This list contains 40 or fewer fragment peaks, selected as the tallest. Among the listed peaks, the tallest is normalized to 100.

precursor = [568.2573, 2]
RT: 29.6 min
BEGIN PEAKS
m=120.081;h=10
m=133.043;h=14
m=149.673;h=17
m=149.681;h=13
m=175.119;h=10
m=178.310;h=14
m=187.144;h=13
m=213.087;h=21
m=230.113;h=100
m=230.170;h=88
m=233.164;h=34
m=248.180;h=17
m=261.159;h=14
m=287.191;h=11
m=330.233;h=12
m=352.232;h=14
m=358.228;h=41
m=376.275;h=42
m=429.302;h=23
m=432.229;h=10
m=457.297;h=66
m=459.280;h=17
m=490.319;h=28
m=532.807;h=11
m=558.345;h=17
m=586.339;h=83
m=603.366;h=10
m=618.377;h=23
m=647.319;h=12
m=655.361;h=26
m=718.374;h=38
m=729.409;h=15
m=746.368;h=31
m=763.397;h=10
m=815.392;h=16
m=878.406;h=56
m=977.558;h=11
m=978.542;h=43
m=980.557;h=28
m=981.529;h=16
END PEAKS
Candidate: (+229.16)-GAVEC(+57.02)C(+57.02)PN
Probability: 0.99
Other possibilities: none found
Mods: a TMT 6/10/11-plex tag on the N-terminus, carbamidomethylation on C5 and carbamidomethylation on C6; Chemical formula: C42[13C]4H75N12[15N]O16S2; Precursor error: -0.0 ppm; Intensity explained: 51%; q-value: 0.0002; Protein match: DnaJ homolog subfamily A member 1 (Dnaja1, P63037); Residues: 145-152; Neutral mass: 1134.500 Da; Order not fixed by the main ion series: P7-N8
Assignments: 230.113: y2 +PN, 287.191: b1 +(+229.16)-G, 358.228: b2 +A, 457.297: b3 +V, 586.339: b4 +E, 746.368: b5 +C(+57.02), 213.087: y2-NH3, 330.233: a2, 429.302: a3, 558.345: a4, 718.374: a5, 133.043: imm. C(cam), 230.170: intact tag

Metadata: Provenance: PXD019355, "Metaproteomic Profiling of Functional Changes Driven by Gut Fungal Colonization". Source organism: Mus musculus. The sample: material: jejunal tissue. Digest: trypsin. MS2 spectra: HCD, acquired on Orbitrap Fusion Lumos.